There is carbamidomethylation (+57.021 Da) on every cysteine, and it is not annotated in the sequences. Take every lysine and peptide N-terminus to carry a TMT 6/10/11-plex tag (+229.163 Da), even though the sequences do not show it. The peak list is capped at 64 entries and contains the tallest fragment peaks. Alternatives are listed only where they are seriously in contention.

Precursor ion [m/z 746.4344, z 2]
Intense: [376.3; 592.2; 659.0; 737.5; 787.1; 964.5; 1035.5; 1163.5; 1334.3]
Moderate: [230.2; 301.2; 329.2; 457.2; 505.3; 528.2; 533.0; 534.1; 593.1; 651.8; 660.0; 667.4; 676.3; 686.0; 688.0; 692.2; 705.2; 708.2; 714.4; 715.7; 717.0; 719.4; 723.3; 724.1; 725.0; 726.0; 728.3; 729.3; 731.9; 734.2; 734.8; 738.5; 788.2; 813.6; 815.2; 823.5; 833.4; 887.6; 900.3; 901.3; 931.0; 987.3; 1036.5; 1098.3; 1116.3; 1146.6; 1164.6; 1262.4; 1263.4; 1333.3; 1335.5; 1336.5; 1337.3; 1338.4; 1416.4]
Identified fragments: y1 = 376.3 | y2 = 505.3 | y3 = 592.2 | y4 = 705.2 | y5 = 833.4 | y6 = 964.5 | y7 = 1035.5 | y8 = 1163.5 | b1 = 329.2 | b2 = 457.2 | b3 = 528.2 | b4 = 659.0 | b5 = 787.1 | b6 = 900.3 | b7 = 987.3 | b8 = 1116.3 | y8-NH3 = 1146.6 | a1 = 301.2 | parent-H2O^2+ = 737.5 | y3 isotope = 593.1 | b4 isotope = 660.0 | b5 isotope = 788.2 | b6 isotope = 901.3 | y7 isotope = 1036.5 | y8 isotope = 1164.6
Peptide: VQAMQISEK (confidence 0.99)
PTMs: only the fixed ones
Calculated monoisotopic mass: 1490.8532 Da
Precursor error: +0.7 ppm
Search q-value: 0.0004
Protein: Protein CDV3 (Cdv3, Q4VAA2)
Organism: Mus musculus
Precursor neutral mass: 1490.854 Da
Residues the ladder does not order: none

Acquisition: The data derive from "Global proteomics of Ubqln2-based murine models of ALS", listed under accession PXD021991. Species in the dataset: Homo sapiens and Mus musculus. Sample details: material: hippocampus; tmt channels: Ubqln2 knockout and wild type littermates mixed; method: TMT10-plex SPS-MS3, Orbitrap Fusion; fraction: 10. Enzyme: trypsin. Tandem mass spectra were obtained by CID. The fragment scans are low resolution (about ±0.5 m/z).